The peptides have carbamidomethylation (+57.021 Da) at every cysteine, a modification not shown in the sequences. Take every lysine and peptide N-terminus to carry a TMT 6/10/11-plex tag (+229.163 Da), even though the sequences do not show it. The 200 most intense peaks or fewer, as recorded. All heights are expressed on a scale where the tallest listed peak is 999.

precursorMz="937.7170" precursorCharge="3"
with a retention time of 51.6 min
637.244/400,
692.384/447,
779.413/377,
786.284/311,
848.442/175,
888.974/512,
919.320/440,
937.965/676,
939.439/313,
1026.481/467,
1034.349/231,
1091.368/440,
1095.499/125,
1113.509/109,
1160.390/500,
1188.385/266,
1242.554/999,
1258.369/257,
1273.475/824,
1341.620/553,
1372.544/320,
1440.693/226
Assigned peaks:
- 919.320: y6
- 1034.349: y7
- 1091.368: y8
- 1258.369: y9
- 692.384: b4
- 779.413: b5
- 939.439: b6
- 1026.481: b7
- 1113.509: b8
- 1242.554: b9
- 1341.620: b10
- 1440.693: b11
- 786.284: y5-H2O
- 1160.390: y9-H3PO4
- 1273.475: y10-H3PO4
- 637.244: y10-H3PO4(2+)
- 1372.544: y11-H3PO4
- 1095.499: b8-H2O
Peptide: EVFSSCSSEVVLS[+79.9663]GDDEEY[+79.9663]QR
Certainty: 99%
Mods: phosphorylation on S13 and phosphorylation on Y19; Theoretical neutral mass: 2810.1234 Da; Error: +2.0 ppm; Intensity explained: 82%; Bonds covered: 12 of 20; Protein: Neuroblast differentiation-associated protein AHNAK (AHNAK, Q09666); Location: 103-123; Measured neutral mass: 2810.129 Da

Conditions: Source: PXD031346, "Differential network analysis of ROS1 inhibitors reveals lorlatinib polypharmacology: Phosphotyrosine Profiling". The sample under study is from Homo sapiens. Cell lysates digested; phosphotyrosine peptides enriched by anti-pY immunoaffinity (PTMScan), TMT 11-plex labelled with DMSO bulk calibrator channel, pooled, IMAC-enriched, spiked with retention-time peptides; LC-MS/MS on Q Exactive. Recorded for this sample: strain: CUTO28; material: cells; health: ROS1-fusion-positive lung cancer; extract: phosphotyrosine peptides (immunoaffinity and IMAC enrichment); multiplexed conditions: four ROS1 inhibitors (including lorlatinib) and vehicle (DMSO), plus DMSO calibrator channel. Protease for the digest: trypsin. The instrument used was Q Exactive.